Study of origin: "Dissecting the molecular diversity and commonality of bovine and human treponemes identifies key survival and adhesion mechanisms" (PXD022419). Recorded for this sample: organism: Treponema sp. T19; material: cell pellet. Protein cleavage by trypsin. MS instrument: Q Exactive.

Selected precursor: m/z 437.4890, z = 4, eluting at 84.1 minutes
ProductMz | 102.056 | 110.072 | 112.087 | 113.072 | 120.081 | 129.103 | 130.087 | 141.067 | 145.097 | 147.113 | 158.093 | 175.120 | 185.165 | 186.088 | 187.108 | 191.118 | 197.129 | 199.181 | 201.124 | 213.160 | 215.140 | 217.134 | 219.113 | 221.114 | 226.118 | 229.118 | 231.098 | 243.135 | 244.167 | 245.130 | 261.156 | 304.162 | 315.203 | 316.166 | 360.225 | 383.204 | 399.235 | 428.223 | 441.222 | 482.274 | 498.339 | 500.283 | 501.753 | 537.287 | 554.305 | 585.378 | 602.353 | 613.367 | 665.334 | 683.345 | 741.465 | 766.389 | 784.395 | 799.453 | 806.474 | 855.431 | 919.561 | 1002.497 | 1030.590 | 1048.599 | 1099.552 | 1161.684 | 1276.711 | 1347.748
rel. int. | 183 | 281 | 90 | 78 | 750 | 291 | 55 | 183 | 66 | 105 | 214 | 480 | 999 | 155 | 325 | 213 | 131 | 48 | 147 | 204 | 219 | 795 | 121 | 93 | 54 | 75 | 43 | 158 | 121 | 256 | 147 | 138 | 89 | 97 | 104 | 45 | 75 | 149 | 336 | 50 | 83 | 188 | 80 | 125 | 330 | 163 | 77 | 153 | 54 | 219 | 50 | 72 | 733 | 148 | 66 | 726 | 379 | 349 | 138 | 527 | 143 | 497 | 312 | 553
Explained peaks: y1 (175.120), y4 (537.287), y6 (806.474), y7 (919.561), y8 (1048.599), y9 (1161.684), y10 (1276.711), y11 (1347.748), b2 (186.088), y3-NH3 (383.204), y8-H2O (1030.590), a2 (158.093), imm E (102.056), imm H (110.072), imm R-NH3 (112.087)
Proposed peptide: NADVADIEIIRHPQR, probability 99%
Modified residues: none; Elemental formula: C74H123N25O24; Precursor mass error: +5.5 ppm; Intensity explained: 28%; Bonds covered: 9 of 14; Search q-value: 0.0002; Protein: Small ribosomal subunit protein uS3 (rpsC, A0AA87NNQ9); Position in protein: 51-65; Measured neutral mass: 1745.927 Da; Order not shown by the fragments: N1-A2, D3-V4, I10-R11, H12-Q14